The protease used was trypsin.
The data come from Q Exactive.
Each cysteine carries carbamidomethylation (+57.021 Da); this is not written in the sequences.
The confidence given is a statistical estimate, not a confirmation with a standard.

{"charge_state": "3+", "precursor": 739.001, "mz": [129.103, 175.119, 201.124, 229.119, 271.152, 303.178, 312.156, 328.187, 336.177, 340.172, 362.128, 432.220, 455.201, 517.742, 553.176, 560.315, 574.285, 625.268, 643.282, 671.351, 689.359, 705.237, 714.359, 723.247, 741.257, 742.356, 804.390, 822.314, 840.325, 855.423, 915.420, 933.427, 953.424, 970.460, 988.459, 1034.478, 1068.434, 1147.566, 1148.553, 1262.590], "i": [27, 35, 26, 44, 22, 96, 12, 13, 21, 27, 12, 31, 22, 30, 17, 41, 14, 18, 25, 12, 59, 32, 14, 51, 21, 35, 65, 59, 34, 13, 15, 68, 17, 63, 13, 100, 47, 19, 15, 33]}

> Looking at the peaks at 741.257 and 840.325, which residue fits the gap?
Observed 99.068, residue mass 99.068, matched to valine (V).

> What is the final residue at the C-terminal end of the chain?
Arginine, symbol R.

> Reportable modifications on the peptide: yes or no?
Yes, the following: phosphorylation on S3.

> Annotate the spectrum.
175.119 is y1; 201.124 is int LD-CO; 229.119 is int LD; 271.152 is b2; 303.178 is y2; 328.187 is int VLD; 336.177 is y5-H2O++; 340.172 is b3-H3PO4; 362.128 is b6-H2O++; 432.220 is y3; 455.201 is b4-H3PO4; 517.742 is y8++; 553.176 is b4; 560.315 is y4; 574.285 is y9++; 643.282 is b6-H3PO4; 671.351 is y5-H2O; 689.359 is y5; 723.247 is b6-H2O; 741.257 is b6; 742.356 is b7-H3PO4; 804.390 is y6; 822.314 is b7-H2O; 840.325 is b7; 915.420 is y7-H2O; 933.427 is y7; 970.460 is b9-H3PO4; 1034.478 is y8; 1068.434 is b9; 1147.566 is y9; 1262.590 is y10

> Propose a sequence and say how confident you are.
RNS[Phospho]DTSVLDLTEDEKEQR
Confidence: confident